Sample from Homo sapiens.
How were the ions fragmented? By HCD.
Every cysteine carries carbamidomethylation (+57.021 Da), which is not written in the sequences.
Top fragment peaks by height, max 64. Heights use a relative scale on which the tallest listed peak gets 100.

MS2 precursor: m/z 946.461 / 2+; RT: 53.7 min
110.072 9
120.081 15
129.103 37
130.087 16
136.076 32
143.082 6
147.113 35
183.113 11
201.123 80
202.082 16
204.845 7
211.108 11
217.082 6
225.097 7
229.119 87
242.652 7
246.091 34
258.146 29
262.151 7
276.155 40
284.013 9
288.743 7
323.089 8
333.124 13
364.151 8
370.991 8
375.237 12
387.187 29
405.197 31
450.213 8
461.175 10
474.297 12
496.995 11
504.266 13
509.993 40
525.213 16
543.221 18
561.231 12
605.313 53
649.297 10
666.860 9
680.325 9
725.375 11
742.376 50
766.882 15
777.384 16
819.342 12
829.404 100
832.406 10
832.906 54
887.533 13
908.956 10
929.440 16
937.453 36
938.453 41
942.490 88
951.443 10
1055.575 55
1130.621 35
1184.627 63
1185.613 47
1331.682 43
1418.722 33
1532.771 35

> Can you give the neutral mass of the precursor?
A neutral mass of 1890.907 Da follows from (m/z − 1.00728) × 2.

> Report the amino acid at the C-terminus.
K = lysine.

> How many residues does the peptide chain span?
16 residues.

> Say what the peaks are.
y1 +K (147.113) | y2 +E (276.155) | y3 +E (405.197) | y4 +V (504.266) | y5 +T (605.313) | y6 +H (742.376) | y7 +S (829.404) | y8 +L (942.490) | y9 +L (1055.575) | y10 +E (1184.627) | y11 +F (1331.682) | y12 +S (1418.722) | y13 +N (1532.771) | y13++ (766.882) | y14++ +M (832.406) | b2 +EV (229.119) | b5 +MNS (561.231) | y1-H2O (129.103) | y1-NH3 (130.087) | y2-H2O (258.146) | y3-H2O (387.187) | b2-H2O (211.108) | b5-H2O (543.221) | b7-H2O (819.342) | a2 (201.123) | precursor-H2O++ (937.453) | int. NS (202.082) | int. SH (225.097) | int. MN (246.091) | int. MNS (333.124) | int. SFE (364.151) | Imm-H (110.072) | Imm-F (120.081)

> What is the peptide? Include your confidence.
EVMNSFELLSHTVEEK (0.99)

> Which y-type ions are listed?
y1, y2, y3, y4, y5, y6, y7, y8, y9, y10, y11, y12, y13 and y14.

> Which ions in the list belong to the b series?
b2 and b5.

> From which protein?
COP9 signalosome complex subunit 6 (COPS6, Q7L5N1), residues 82 to 97.